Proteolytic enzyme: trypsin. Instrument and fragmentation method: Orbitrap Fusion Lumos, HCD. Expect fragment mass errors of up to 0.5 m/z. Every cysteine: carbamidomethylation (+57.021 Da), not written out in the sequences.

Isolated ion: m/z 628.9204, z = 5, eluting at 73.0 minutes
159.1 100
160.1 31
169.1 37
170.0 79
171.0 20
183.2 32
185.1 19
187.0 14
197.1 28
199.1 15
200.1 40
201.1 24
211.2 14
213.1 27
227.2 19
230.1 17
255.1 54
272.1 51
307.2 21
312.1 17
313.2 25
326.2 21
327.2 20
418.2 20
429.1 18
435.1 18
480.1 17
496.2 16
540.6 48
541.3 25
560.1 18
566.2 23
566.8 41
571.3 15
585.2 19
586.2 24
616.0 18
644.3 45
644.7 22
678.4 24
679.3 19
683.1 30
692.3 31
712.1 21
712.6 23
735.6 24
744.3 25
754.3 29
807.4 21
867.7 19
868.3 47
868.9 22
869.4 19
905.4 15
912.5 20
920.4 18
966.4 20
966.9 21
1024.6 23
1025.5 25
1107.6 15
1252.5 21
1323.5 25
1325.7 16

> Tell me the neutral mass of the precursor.
That works out to 3139.566 Da: (m/z − 1.00728) × 5.

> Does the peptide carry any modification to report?
No, none to report.

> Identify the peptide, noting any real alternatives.
WLDLKDNPLDPVLAKVAGDCLDEKQCK (prob. 0.99)

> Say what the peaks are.
307.2 [y2], 435.1 [y3], 692.3 [y5], 807.4 [y6], 920.4 [y7], 1252.5 [y10], 1323.5 [y11], 712.1 [y12++], 868.3 [y15++], 966.4 [y17++], 644.3 [y17+++], 418.2 [y3-NH3], 272.1 [a2], 159.1 [imm(W)]

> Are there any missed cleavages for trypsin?
No cut occurred after K5, K15 and K24, so the count is 3.

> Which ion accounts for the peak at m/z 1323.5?
The ion at m/z 1323.5 is y11, corresponding to the last 11 residues (AGDCLDEKQCK), charge 1+.

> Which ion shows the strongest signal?
It is imm(W) at m/z 159.1: the immonium ion of tryptophan.

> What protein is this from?
Leucine-rich repeat-containing protein 59 (LRRC59, Q96AG4), residues 112 to 138.